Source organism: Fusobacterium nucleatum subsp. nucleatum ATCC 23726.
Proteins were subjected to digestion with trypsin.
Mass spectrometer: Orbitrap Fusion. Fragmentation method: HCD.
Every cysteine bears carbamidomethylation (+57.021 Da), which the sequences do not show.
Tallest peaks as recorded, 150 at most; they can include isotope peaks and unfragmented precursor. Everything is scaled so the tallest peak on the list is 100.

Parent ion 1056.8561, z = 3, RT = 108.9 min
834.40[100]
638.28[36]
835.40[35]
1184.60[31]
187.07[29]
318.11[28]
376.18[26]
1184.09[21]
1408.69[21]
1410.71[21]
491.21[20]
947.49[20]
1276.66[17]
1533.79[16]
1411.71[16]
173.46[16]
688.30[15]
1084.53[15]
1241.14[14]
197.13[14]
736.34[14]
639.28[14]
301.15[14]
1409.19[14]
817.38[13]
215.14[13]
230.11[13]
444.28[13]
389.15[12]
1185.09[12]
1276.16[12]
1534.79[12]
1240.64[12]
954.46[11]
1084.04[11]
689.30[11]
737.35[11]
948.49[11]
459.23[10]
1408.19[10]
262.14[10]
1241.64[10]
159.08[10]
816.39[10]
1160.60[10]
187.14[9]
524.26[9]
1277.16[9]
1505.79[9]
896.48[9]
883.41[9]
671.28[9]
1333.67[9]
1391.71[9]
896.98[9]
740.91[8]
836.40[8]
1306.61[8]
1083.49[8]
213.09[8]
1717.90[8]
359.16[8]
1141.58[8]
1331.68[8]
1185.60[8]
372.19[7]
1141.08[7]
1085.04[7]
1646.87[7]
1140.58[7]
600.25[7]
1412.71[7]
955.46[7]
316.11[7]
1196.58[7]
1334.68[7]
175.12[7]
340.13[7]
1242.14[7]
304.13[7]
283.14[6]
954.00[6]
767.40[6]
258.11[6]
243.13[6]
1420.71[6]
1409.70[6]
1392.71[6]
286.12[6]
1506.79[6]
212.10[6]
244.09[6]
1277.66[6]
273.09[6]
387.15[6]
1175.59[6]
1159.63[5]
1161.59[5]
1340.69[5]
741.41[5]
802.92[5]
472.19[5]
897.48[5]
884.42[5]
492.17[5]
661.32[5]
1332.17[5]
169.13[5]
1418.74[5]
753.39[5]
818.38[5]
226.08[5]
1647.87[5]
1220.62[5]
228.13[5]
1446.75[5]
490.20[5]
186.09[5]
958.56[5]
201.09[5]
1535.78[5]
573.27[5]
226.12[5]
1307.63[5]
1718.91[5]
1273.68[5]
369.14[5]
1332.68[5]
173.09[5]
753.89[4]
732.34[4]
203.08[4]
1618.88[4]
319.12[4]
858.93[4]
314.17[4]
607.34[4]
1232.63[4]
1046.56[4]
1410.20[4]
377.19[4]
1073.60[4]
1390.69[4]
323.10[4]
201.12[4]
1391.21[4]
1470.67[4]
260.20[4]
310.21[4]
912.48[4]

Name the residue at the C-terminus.
The residue is lysine (K).

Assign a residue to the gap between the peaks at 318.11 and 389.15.
The step is 71.04; alanine (A) has residue mass 71.04 and matches it.

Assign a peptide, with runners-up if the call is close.
  GEMATQALSIMEDRPHQINVLPVFDNDK (firm, 99%)

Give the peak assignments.
  159.08 a2
  169.13 int(PV-28)
  173.09 int(AT)
  187.07 b2
  197.13 int(PV)
  201.12 int(LS)
  203.08 int(MA)
  212.10 int(TQ-18)
  228.13 int(IN)
  230.11 int(TQ)
  262.14 y2
  283.14 int(ATQ-18)
  286.12 int(MAT-18)
  301.15 int(ATQ)
  304.13 int(MAT)
  310.21 int(VLP)
  318.11 b3
  319.12 b3+i
  359.16 y3-17
  372.19 int(ATQA)
  376.18 y3
  377.19 y3+i
  389.15 b4
  459.23 int(PVFD)
  472.19 b5-18
  490.20 b5
  491.21 y4
  492.17 int(FDND)
  573.27 int(PVFDN)
  600.25 b6-18
  638.28 y5
  639.28 y5+i
  671.28 b7-18
  688.30 int(PVFDND)
  689.30 int(PVFDND)+i
  816.39 y7-18
  817.38 y7-17
  818.38 y7-17+i
  834.40 y7
  835.40 y7+i
  836.40 y7+2i
  896.48 y15^2
  896.98 y15^2+i
  897.48 y15^2+2i
  947.49 y8
  948.49 y8+i
  954.00 y16^2
  1046.56 y9
  1084.04 y18^2
  1084.53 y18^2+i
  1085.04 y18^2+2i
  1140.58 y19^2
  1141.08 y19^2+i
  1141.58 y19^2+2i
  1160.60 y10
  1175.59 y20-17^2
  1184.09 y20^2
  1184.60 y20^2+i
  1185.09 y20^2+2i
  1185.60 y20^2+3i
  1240.64 y21^2
  1241.14 y21^2+i
  1241.64 y21^2+2i
  1242.14 y21^2+3i
  1273.68 y11
  1276.16 y22^2
  1276.66 y22^2+i
  1277.16 y22^2+2i
  1277.66 y22^2+3i
  1331.68 y23-17^2

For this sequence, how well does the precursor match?
Computed m/z 1056.8533, giving +2.7 ppm error.